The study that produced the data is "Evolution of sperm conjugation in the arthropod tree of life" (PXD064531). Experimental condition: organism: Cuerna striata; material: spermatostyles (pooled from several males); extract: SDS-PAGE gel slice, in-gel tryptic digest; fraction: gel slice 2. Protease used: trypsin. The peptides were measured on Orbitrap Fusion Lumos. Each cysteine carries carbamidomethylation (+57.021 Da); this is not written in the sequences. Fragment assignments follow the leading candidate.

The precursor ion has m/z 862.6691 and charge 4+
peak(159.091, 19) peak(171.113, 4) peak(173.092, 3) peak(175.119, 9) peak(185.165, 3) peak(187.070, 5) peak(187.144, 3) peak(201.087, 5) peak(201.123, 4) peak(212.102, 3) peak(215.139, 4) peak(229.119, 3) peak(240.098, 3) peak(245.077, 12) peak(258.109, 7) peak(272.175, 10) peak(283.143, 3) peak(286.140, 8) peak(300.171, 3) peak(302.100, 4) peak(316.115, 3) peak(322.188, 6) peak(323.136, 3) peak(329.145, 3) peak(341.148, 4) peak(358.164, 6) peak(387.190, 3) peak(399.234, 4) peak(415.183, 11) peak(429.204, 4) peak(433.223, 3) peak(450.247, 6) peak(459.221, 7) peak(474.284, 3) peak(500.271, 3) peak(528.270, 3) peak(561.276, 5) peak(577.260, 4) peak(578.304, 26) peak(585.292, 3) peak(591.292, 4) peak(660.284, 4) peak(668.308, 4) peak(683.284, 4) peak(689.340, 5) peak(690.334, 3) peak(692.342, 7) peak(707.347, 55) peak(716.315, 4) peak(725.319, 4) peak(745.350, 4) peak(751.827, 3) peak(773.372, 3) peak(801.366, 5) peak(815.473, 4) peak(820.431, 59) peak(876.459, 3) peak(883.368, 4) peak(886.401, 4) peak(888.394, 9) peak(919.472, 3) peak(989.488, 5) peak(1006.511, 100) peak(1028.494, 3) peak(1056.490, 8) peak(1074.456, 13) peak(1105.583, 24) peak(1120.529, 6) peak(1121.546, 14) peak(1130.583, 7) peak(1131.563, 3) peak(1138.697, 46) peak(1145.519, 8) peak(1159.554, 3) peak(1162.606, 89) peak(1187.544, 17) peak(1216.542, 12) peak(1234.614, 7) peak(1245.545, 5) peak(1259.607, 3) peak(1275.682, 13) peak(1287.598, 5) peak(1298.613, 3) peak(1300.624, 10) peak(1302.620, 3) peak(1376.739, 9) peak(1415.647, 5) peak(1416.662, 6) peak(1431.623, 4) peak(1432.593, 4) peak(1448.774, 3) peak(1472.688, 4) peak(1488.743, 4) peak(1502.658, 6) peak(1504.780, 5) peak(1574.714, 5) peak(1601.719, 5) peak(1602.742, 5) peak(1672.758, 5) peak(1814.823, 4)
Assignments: y1 at 175.12, y2 at 322.19, y3 at 450.25, y4 at 578.30, y5 at 707.35, y6 at 820.43, y7 at 1006.51, y8 at 1105.58, y9 at 1162.61, y10 at 1275.68, y11 at 1376.74, y13 at 1504.78, b2 at 171.11, b3 at 286.14, b4 at 415.18, b5 at 528.27, b9 at 1056.49, b10 at 1187.54, b11 at 1300.62, b12 at 1415.65, b13 at 1472.69, b14 at 1601.72, b14²⁺ at 801.37, b15 at 1672.76, b17 at 1814.82, y3-NH3 at 433.22, y4-NH3 at 561.28, y5-H2O at 689.34, y7-NH3 at 989.49, a4 at 387.19, a5 at 500.27, a10 at 1159.55, int AT at 173.09, int GE at 187.07, int TL-CO at 187.14, int EA at 201.09, int ID-CO at 201.12, int TL at 215.14, int ID at 229.12, int EQ-H2O at 240.10, int DE at 245.08, int EQ at 258.11, int WI-CO at 272.18, int WI at 300.17, int DGE at 302.10, int GEAA at 329.15, int IDE at 358.16, imm W at 159.09, b12 isotope at 1416.66
Likeliest peptide: GIDEIYVEHMLDGEAAAEGATLGVWIEQQFR (almost certain)
PTMs: none
Formula: C153H231N39O50S
Monoisotopic mass: 3446.6453 Da
Mass error: +0.6 ppm
Matched intensity: 68%
Source protein: Cytosol aminopeptidase domain-containing protein (g.27273, A0A1B6GLC1)
Position in protein: 47-77
Precursor neutral mass: 3446.647 Da
Residues the ladder does not order: G1-I2, Y6-H9, G19-A20